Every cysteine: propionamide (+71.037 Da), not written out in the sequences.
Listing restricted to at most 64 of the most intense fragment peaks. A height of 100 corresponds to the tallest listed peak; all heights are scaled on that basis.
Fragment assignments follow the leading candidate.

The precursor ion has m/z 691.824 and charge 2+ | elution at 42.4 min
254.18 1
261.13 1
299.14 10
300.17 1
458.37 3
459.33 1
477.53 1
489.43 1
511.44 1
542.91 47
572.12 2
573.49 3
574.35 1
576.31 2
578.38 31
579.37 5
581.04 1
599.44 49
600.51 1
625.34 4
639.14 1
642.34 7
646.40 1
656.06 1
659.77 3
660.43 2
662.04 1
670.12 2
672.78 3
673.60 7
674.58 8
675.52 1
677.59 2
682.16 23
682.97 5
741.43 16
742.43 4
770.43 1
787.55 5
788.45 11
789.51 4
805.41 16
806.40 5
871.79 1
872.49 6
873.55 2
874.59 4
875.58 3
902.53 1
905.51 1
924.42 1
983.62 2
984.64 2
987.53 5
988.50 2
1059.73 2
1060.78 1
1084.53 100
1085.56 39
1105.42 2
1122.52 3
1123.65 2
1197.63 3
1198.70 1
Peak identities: y6 (578.38) | y7 +Y (741.43) | y8 +M (872.49) | y9 +D (987.53) | y10 +P (1084.53) | y10^2 (542.91) | y11 +L (1197.63) | y11^2 (599.44) | b3 +ANL (299.14) | b6 +PDM (642.34) | b7 +Y (805.41) | b10 +PGY (1122.52) | b6-17 (625.34) | b7-17 (788.45) | y6 M+1 (579.37) | y7 M+1 (742.43) | b7-17 M+1 (789.51) | b7 M+1 (806.40) | y8 M+1 (873.55) | y9 M+1 (988.50) | y10 M+1 (1085.56) | b10 M+1 (1123.65) | y11 M+1 (1198.70)
Ranking:
#1 ANLPDMYPGYGGK 0.99
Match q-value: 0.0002 | Stretches of unproven order: A1-N2, P8-Y10, G11-K13

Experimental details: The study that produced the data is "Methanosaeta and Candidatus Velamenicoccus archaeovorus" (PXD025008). Sample conditions: run type: fraction series; organism: Methanosaeta and Candidatus Velamenicoccus archaeovorus (enrichment culture); material: cells; medium: methanogenic medium with limonene as carbon source; extract: 10 000 S pellet (10kS cells); fraction: gel slice 02. The protein sample was treated with trypsin for digestion. For these measurements the instrument was LTQ Orbitrap Velos and fragmentation was done by CID. Fragment masses are of low resolution, good to about 0.5 m/z.